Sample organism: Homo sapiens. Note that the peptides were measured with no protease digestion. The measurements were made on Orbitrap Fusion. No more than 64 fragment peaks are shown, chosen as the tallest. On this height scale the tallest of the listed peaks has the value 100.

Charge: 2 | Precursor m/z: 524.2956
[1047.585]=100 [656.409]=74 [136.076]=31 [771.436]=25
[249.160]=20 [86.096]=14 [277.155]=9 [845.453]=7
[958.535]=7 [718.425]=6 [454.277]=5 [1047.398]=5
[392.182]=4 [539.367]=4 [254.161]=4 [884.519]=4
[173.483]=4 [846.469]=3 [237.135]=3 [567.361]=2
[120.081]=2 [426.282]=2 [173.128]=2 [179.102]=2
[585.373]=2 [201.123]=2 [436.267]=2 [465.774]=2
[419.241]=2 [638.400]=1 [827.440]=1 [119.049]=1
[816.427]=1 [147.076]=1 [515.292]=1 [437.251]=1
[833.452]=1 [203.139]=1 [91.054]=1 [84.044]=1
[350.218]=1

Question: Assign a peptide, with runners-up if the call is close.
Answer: YLDPRISIA [0.99]

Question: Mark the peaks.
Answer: imm(L/I) at 86.10, imm(Y) at 136.08, internal IS-CO at 173.13, internal IS at 201.12, y_2 at 203.14, a_2 at 249.16, internal PR at 254.16, b_2 at 277.16, b_3 at 392.18, internal PRIS at 454.28, precursor-H2O++ at 515.29, internal PRISI at 567.36, y_6-H2O at 638.40, y_6 at 656.41, y_7 at 771.44, b_7-H2O at 827.44, b_7 at 845.45, y_8 at 884.52, b_8 at 958.54, precursor at 1047.59